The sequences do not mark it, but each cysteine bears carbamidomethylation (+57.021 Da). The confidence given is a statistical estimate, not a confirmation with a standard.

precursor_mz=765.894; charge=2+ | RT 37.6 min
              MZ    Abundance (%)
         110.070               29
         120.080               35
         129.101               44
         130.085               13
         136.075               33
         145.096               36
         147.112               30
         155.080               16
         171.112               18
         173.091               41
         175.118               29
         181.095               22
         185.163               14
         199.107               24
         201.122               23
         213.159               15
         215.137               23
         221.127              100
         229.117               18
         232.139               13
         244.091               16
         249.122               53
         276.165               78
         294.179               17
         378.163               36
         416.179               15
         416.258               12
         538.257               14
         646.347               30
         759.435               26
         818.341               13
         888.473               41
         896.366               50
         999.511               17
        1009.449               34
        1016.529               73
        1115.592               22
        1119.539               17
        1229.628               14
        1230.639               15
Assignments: 175.12 y(1) +R, 232.14 y(2) +G, 416.26 y(4) +AL, 646.35 y(6) +TE, 759.44 y(7) +I, 888.47 y(8) +E, 1016.53 y(9) +Q, 1115.59 y(10) +V, 173.09 b(2) +TA, 416.18 b(4) +EN, 999.51 y(9)-NH3, 155.08 b(2)-H2O, 145.10 a(2)
Hits:
1. TAENVQEITEALGR 0.99
Modified residues: none
Molecular formula: C63H107N19O25
Theoretical neutral mass: 1529.7686 Da
Cleavages seen: 9 of 13
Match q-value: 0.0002
Order taken from the database: T1-A2, E3-N4, T9-E10, A11-L12

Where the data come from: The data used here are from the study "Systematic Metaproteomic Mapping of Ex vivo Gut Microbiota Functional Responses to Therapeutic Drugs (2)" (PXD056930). Sample details: organism: human gut metagenome; material: feces (ex vivo cultured gut microbiota). The proteins were cleaved with trypsin. MS/MS on Orbitrap Exploris 480, fragmentation by HCD.